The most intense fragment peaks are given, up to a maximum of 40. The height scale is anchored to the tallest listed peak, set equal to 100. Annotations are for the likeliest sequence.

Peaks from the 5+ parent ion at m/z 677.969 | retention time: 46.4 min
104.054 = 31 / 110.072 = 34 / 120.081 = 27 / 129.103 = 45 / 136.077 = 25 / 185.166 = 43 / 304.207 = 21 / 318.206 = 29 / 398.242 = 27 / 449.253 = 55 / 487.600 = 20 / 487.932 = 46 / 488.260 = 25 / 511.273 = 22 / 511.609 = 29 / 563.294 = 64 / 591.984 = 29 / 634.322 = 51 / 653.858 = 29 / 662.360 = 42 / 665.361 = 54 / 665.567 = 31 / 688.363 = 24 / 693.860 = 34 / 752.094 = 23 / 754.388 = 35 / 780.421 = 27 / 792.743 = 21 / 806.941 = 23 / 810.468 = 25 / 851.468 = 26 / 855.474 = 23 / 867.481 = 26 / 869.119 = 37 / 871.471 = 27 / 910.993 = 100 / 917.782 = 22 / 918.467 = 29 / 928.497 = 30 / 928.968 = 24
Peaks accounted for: imm M = 104.05; imm H = 110.07; imm F = 120.08; y1-H2O = 129.10; b6²⁺ = 318.21; y4 = 398.24; b8²⁺ = 449.25; b13³⁺ = 487.60; b14³⁺ = 511.27; b14³⁺ M+1 = 511.61; b16³⁺ = 591.98; b12-NH3²⁺ = 653.86; b12²⁺ = 662.36; y19³⁺ = 688.36; y13²⁺ = 693.86; y21³⁺ = 754.39; y22³⁺ = 792.74; y15²⁺ = 806.94; y8 = 810.47; y16²⁺ = 871.47
Proposed peptide: GRPKPVFDLDPTHALELIADM(+15.99)DKGLEIPGPK (confidence 90%)
Modified residues: oxidation on M21; Molecular formula: C152H245N39O46S; Bonds covered: 12 of 30; Precursor neutral mass: 3384.809 Da

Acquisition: organism=Acididesulfobacillus acetoxydans. Experimental condition: strain: DSM 29876; material: cells; medium: anoxic basal medium with glycerol and yeast extract; time: mid-exponential phase; treatment: nitrate as electron acceptor (20 mM nitrate). The proteins had been digested by trypsin. Instrument = Orbitrap Exploris 480; fragmentation = HCD.